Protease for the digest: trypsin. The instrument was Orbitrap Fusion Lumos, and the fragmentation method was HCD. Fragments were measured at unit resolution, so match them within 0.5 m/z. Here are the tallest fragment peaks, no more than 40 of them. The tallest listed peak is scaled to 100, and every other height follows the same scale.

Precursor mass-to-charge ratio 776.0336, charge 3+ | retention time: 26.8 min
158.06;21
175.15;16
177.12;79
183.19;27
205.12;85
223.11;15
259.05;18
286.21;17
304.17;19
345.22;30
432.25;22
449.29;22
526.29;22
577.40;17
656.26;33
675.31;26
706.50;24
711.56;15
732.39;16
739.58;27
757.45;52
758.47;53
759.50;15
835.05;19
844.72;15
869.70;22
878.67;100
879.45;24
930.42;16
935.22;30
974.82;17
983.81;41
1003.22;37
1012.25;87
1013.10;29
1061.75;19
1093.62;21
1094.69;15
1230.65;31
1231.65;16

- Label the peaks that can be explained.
  y4: 449.29
y5: 577.40
y6: 706.50
y10: 1093.62
y11: 1230.65
y15++: 835.05
y16++: 878.67
y17++: 935.22
y18++: 983.81
y18+++: 656.26
y19++: 1012.25
y19+++: 675.31
y20++: 1061.75
y21+++: 757.45
b2: 205.12
b3: 304.17
y4-NH3: 432.25
y19-H2O++: 1003.22
b3-H2O: 286.21
b18-H2O++: 930.42
a2: 177.12
y10 isotope: 1094.69
y11 isotope: 1231.65

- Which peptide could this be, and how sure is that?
  GFVGPISDAHDHGNTDEKNTSK (0.99)

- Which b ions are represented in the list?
  b2 and b3.

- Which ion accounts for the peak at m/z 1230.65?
  mz=1230.65; ion=y11; description=the last 11 residues (HGNTDEKNTSK), charge 1+

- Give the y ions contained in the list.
  y4, y5, y6, y10, y11, y15, y16, y17, y18, y19, y20 and y21.

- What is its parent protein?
  Amino acid transporter, putative (Tb08.28A12.320, Q57WK0), residues 21 to 42.